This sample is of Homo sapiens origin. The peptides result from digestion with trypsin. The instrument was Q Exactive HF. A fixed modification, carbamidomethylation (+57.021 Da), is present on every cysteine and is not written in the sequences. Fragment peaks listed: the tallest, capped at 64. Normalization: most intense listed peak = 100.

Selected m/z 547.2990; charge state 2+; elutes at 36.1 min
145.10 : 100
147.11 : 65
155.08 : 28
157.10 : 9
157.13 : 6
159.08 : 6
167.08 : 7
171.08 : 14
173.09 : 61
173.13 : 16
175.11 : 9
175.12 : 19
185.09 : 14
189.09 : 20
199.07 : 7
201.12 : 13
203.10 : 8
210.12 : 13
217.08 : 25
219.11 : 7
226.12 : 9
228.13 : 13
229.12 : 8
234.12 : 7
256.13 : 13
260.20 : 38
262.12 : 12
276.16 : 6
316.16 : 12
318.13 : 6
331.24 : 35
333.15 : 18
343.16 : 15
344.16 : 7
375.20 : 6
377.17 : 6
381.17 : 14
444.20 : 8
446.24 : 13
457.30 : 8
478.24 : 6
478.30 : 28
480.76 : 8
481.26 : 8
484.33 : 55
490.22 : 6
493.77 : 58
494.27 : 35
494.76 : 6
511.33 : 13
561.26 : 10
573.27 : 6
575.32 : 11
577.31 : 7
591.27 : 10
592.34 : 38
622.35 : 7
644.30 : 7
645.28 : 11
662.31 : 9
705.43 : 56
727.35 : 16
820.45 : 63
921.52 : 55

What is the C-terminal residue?
The residue is lysine (K).

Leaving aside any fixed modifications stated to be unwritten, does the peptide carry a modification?
No modifications to list.

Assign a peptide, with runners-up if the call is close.
ATTDLNFALK [high]

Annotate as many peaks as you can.
145.10 is a2; 147.11 is y1; 155.08 is b2-H2O; 173.09 is b2; 185.09 is internal TT-H2O; 189.09 is internal TD-CO; 199.07 is internal TD-H2O; 201.12 is internal DL-CO; 203.10 is internal TT; 217.08 is internal TD; 219.11 is internal FA; 228.13 is internal LN; 229.12 is internal DL; 256.13 is b3-H2O; 260.20 is y2; 262.12 is internal NF; 318.13 is internal TTD; 331.24 is y3; 333.15 is internal NFA; 343.16 is internal DLN; 446.24 is internal LNFA; 478.30 is y4; 575.32 is y5-NH3; 592.34 is y5; 705.43 is y6; 820.45 is y7; 921.52 is y8

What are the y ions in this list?
y1, y2, y3, y4, y5, y6, y7 and y8.

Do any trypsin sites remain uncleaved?
The peptide contains none.